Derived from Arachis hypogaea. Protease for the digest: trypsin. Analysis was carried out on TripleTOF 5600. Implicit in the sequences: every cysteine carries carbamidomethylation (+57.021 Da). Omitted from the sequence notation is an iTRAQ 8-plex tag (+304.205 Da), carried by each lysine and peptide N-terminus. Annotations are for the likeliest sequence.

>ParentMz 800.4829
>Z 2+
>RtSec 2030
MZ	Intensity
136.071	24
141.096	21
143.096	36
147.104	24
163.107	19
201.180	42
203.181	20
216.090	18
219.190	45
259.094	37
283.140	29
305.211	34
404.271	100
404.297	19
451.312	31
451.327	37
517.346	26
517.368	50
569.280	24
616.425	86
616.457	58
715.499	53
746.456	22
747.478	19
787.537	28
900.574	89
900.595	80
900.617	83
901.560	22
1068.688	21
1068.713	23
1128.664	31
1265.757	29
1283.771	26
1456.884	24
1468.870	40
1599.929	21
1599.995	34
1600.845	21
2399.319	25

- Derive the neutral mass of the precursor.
  1598.951 Da. Working: subtract the proton mass 1.00728 from the m/z, then multiply by 2.

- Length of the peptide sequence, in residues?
  The peptide has 13 residues.

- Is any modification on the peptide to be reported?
  None to report.

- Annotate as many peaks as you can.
  517.368 b2+ +VL
616.425 b3+ +V
715.499 b4+ +V
900.574 b6+ +AN
1068.688 b8+ +PA
1283.771 b10+ +NT
1468.870 b12+ +NA
1265.757 b10-H2O+
283.140 internal ANP

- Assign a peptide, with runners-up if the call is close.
  VLVVANPANTNAL
Conf.: 99%
Close rivals: none close

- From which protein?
  malate dehydrogenase (Ahy_B09g097821, A0A444XPX7), residues 127 to 139 (not unique: other genes encoding it, 5).

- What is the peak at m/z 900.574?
  You are looking at b6+ at m/z 900.574, which corresponds to the first 6 residues (VLVVAN), charge 1+.